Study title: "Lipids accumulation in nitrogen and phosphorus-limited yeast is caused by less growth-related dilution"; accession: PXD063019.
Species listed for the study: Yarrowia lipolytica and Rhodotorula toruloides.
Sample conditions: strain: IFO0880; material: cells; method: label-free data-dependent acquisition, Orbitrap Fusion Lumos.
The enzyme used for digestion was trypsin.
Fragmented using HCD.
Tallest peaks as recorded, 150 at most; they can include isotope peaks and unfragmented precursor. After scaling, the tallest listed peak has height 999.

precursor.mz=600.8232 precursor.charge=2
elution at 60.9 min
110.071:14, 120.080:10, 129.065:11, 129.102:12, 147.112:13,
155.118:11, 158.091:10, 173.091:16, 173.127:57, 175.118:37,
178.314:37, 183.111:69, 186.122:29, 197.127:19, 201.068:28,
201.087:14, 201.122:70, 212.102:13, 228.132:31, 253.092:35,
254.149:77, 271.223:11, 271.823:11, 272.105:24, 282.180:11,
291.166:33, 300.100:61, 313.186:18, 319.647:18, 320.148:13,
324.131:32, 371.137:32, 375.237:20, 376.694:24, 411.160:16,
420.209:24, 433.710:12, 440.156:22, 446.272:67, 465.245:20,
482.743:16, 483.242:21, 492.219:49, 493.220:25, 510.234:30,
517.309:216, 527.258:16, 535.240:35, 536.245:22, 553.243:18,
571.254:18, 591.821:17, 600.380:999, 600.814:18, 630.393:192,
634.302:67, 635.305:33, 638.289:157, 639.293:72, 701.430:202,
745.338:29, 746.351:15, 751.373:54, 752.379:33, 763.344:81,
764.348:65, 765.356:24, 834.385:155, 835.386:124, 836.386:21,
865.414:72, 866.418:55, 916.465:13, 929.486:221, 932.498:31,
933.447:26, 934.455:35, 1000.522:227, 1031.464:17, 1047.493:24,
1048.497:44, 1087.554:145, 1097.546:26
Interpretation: LSAC[Nethylmaleimide]AIAATVR (99%)
Modifications: N-ethylmaleimide on C4; Calculated monoisotopic mass: 1199.6332 Da; Explained intensity: 37%; Cleavages seen: 9 of 10; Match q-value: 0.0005
Peak identities: 158.09 y(1)-NH3, 173.09 int AT, 173.13 a(2), 175.12 y(1), 183.11 b(2)-H2O, 201.12 b(2), 254.15 b(3)-H2O, 272.11 int AC[Nethylmaleimide]-CO, 300.10 int AC[Nethylmaleimide], 371.14 int AC[Nethylmaleimide]A, 375.24 y(3), 446.27 y(4), 465.25 y(8)(2+), 517.31 y(5), 553.24 b(5)-H2O, 571.25 b(5), 591.82 parent-H2O(2+), 630.39 y(6), 701.43 y(7), 929.49 y(8), 1000.52 y(9), 1087.55 y(10)
Likely interfering peptide: DHASVQINVAEVDESGK (3+, m/z 599.96): 147.11 y(1), 253.09 b(2), 291.17 y(3), 324.13 b(3), 411.16 b(4), 420.21 y(4), 510.23 b(5), 634.30 y(6), 638.29 b(6), 751.37 b(7), 763.34 y(7), 834.39 y(8), 865.41 b(8), 933.45 y(9), 1047.49 y(10)